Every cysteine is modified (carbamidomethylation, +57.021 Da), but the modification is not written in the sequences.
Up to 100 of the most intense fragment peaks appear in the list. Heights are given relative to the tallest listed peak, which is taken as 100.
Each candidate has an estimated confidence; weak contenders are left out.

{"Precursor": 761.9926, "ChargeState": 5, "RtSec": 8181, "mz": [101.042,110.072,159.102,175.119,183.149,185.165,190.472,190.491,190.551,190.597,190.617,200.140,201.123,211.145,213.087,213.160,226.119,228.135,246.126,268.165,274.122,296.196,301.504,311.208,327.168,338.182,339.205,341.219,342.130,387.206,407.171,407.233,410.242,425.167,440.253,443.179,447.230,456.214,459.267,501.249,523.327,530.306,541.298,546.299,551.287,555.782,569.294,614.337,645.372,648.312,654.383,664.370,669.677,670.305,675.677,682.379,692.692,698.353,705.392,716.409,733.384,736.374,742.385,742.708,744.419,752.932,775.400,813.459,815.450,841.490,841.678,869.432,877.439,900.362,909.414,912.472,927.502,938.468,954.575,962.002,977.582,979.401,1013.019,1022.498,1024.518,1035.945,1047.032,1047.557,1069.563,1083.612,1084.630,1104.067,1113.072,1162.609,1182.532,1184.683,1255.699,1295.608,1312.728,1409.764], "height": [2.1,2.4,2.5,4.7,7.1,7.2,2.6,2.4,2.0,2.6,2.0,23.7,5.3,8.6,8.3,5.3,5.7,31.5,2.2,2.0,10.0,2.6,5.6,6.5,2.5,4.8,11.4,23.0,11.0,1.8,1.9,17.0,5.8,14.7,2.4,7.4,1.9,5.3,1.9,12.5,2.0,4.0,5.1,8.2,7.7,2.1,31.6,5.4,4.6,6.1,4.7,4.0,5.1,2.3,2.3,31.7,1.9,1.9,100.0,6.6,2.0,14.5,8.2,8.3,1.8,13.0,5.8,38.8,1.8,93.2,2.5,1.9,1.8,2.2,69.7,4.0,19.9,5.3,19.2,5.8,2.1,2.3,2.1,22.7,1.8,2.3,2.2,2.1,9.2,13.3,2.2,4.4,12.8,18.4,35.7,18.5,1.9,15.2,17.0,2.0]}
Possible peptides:
1. TVHVMQPLHTLTEGHAAVTSNVPDETLNPSVQNIR 0.90
Theoretical neutral mass: 3804.9217 Da
Precursor error: +1.3 ppm
Bonds covered: 11 of 34
From protein: E74 like ETS transcription factor 1 (ELF1, A0A8V0XCD1)
Neutral mass: 3804.927 Da
Residues the ladder does not order: T1-V2, V4-A17, T19-N21, P23-L27, S30-V31, Q32-I34
Peaks accounted for: 110.07 immonium H, 175.12 y1, 201.12 b2, 338.18 b3, 407.23 y7^2+, 530.31 y4, 716.41 y6, 742.39 b21^3+, 775.40 b22^3+, 813.46 y7, 912.47 b17^2+, 927.50 y8, 962.00 b18^2+, 1047.03 b20-H2O^2+, 1104.07 b21-H2O^2+, 1113.07 b21^2+, 1162.61 b22^2+

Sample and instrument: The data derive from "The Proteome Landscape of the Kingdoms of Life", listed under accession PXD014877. Sample details: organism: Gallus gallus; fraction: high-pH fraction 7. Enzyme: trypsin. The instrument was Q Exactive, and the fragmentation method was HCD.